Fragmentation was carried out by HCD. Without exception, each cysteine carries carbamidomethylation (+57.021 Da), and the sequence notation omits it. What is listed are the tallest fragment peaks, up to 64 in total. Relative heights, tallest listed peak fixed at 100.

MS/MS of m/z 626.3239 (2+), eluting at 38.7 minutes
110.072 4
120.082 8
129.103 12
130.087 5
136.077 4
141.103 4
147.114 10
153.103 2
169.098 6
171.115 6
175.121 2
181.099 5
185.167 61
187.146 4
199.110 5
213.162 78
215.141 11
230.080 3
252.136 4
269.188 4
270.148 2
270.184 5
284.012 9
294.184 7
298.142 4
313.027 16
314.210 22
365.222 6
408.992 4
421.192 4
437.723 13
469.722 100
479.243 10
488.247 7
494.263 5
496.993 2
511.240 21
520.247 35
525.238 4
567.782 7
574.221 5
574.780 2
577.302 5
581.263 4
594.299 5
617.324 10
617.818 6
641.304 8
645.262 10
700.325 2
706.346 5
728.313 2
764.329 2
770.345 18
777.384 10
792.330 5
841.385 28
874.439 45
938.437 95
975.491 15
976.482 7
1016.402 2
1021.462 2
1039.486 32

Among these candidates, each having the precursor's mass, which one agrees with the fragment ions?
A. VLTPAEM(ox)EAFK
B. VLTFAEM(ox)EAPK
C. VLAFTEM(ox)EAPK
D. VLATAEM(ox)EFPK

Final answer: A, VLTPAEM(ox)EAFK.

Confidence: 99%
Peak identities:
120.08: imm F
129.10: y1-H2O+
130.09: y1-NH3+
141.10: int PA-CO
147.11: y1+
169.10: int PA
171.12: int TP-CO
181.10: int TP-H2O
185.17: a2+
187.15: int LT-CO
199.11: int TP
213.16: b2+
215.14: int LT
252.14: int TPA-H2O
270.15: int TPA
294.18: y2+
298.14: int PAE
314.21: b3+
365.22: y3+
421.19: y7++
437.72: y8-CH4SO++
469.72: y8++
488.25: y9-CH4SO++
494.26: y4+
511.24: y9-H2O++
520.25: y9++
567.78: y10-H2O++
574.22: int PAEM(ox)E
577.30: y5-CH4SO+
617.32: prec-H2O++
641.30: y5+
645.26: int PAEM(ox)EA
706.35: y6-CH4SO+
770.35: y6+
777.38: y7-CH4SO+
841.39: y7+
874.44: y8-CH4SO+
938.44: y8+
975.49: y9-CH4SO+
1039.49: y9+